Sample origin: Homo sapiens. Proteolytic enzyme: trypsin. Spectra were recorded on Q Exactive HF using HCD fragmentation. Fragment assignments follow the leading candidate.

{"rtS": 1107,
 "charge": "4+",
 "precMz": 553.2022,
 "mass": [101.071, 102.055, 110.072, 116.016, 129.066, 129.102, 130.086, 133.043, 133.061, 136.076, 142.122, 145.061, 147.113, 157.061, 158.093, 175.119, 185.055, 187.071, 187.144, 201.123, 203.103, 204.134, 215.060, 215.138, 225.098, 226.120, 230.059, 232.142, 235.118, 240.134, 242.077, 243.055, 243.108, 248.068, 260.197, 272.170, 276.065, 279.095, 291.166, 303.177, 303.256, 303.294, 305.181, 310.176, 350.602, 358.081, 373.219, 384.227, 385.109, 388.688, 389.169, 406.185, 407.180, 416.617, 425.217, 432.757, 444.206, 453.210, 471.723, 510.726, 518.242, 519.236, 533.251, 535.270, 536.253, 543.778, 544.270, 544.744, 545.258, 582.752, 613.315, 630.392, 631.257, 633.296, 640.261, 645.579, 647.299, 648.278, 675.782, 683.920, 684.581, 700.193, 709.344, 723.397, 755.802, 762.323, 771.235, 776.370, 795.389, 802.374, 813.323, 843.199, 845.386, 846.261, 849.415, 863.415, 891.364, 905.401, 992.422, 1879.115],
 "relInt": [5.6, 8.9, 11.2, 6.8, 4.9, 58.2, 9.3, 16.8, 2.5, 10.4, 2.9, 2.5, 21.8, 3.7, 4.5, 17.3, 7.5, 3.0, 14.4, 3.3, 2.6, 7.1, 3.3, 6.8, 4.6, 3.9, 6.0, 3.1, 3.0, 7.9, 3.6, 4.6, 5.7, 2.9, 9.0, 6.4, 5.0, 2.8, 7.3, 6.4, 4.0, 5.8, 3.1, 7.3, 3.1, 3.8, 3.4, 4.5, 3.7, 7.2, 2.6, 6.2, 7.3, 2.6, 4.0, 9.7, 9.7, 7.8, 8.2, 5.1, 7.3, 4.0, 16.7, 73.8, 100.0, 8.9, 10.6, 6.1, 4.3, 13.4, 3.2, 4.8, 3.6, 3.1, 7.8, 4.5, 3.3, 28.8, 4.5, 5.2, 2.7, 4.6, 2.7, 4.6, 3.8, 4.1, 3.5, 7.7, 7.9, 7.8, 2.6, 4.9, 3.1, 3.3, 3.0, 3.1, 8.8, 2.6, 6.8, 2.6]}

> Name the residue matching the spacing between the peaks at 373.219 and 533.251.
The match is cysteine (C) with carbamidomethylation: gap 160.032, residue mass 160.031.

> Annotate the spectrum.
y1 +R at 175.119, y2 +P at 272.170, y3 +T at 373.219, y4 +C[+57.0215] at 533.251, y5 +D at 648.278, y6 +K at 776.370, y6(2+) at 388.688, y7 +E at 905.401, y7(2+) at 453.210, y8(2+) +D at 510.726, y10(2+) +GS at 582.752, y11(2+) +D at 640.261, y12(2+) +A at 675.782, y13(2+) +C[+57.0215] at 755.802, y14(2+) +D at 813.323, y17(3+) +GDH at 645.579, y18(3+) +D at 683.920, b2 +C[+57.0215]D at 276.065, b6 at 700.193, b6(2+) at 350.602, y1-NH3 at 158.093, y5-NH3 at 631.257, y7-H2O(2+) at 444.206, a1 at 133.043, a2 at 248.068, immonium E at 102.055, immonium H at 110.072

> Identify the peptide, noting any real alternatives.
C[+57.0215]DGDHDC[+57.0215]ADGSDEKDC[+57.0215]TPR - 99%